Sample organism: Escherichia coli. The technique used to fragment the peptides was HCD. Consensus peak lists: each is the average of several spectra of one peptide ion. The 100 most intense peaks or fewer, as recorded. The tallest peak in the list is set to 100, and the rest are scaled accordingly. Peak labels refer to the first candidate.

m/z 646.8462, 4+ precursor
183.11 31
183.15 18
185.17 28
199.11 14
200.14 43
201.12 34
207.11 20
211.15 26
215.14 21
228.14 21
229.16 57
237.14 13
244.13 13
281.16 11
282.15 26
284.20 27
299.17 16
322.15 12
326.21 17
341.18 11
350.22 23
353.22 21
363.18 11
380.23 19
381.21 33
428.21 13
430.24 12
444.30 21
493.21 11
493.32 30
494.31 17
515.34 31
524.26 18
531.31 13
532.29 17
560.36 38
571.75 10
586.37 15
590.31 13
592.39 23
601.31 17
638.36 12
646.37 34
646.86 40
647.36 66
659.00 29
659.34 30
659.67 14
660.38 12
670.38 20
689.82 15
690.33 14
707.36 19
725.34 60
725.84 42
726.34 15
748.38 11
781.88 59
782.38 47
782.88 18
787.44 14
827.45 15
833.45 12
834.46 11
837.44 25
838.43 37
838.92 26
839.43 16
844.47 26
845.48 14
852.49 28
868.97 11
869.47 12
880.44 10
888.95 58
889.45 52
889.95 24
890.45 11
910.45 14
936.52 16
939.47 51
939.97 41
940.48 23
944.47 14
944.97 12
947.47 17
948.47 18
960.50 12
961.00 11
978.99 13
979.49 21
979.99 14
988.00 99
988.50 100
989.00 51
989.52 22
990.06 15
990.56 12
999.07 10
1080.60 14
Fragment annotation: 199.11: int PT | 200.14: a2 | 215.14: int TL | 228.14: b2 | 281.16: b3-H2O | 282.15: b3-NH3 | 284.20: int AVL | 299.17: b3 | 380.23: b4-H2O | 381.21: b4-NH3 | 493.32: b5-H2O | 592.39: b6-H2O | 659.00: y16 3+ | 659.34: y16 3+ M+1 | 659.67: y16 3+ M+2 | 689.82: y10 2+ | 690.33: y10 2+ M+1 | 707.36: y5 | 725.34: y11 2+ | 725.84: y11 2+ M+1 | 726.34: y11 2+ M+2 | 781.88: y12 2+ | 782.38: y12 2+ M+1 | 782.88: y12 2+ M+2 | 838.43: y13 2+ | 838.92: y13 2+ M+1 | 839.43: y13 2+ M+2 | 880.44: y14-NH3 2+ | 888.95: y14 2+ | 889.45: y14 2+ M+1 | 889.95: y14 2+ M+2 | 890.45: y14 2+ M+3 | 939.47: y15 2+ | 939.97: y15 2+ M+1 | 940.48: y15 2+ M+2 | 978.99: y16-H2O 2+ | 979.49: y16-NH3 2+ | 979.99: y16-NH3 2+ M+1 | 988.00: y16 2+ | 988.50: y16 2+ M+1 | 989.00: y16 2+ M+2 | 989.52: y16 2+ M+3
Peptide candidates:
1. QVAVLVPTTLLAQQHYDNFRDR | 0.99
Mods: none | Chemical formula: C115H182N34O34 | Intensity explained: 54% | Source protein: Transcription-repair-coupling factor (mfd, P30958) | Position in protein: 651-672 | Residues the ladder does not order: Q1-V2, V4-V6, Q13-D17, N18-R22